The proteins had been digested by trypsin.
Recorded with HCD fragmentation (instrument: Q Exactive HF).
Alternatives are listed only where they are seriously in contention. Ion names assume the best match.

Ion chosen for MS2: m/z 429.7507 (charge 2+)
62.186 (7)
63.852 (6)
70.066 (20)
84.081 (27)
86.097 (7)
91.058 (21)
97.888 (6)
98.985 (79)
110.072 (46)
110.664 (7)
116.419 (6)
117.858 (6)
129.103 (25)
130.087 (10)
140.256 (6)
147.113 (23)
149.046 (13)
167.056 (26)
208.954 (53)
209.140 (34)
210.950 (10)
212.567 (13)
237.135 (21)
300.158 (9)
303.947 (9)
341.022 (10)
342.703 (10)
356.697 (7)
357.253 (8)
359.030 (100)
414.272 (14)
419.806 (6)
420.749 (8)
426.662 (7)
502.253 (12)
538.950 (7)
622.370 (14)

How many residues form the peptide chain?
A total of 8 residues.

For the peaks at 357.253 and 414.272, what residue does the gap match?
The two peaks differ by 57.019; this matches glycine (G), residue mass 57.021.

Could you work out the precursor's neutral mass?
Using (m/z − 1.00728) × 2, the mass is 857.487 Da.

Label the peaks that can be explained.
immonium P (70.066); immonium K-NH3 (84.081); immonium L/I (86.097); immonium H (110.072); y1-H2O+ (129.103); y1-NH3+ (130.087); y1+ (147.113); a2+ (209.140); b2+ (237.135); b6++ (300.158); b7++ (356.697); y3+ (357.253); y4+ (414.272); parent-H2O++ (420.749); b5+ (502.253); y6+ (622.370)

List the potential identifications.
  HVAHGPLK - very high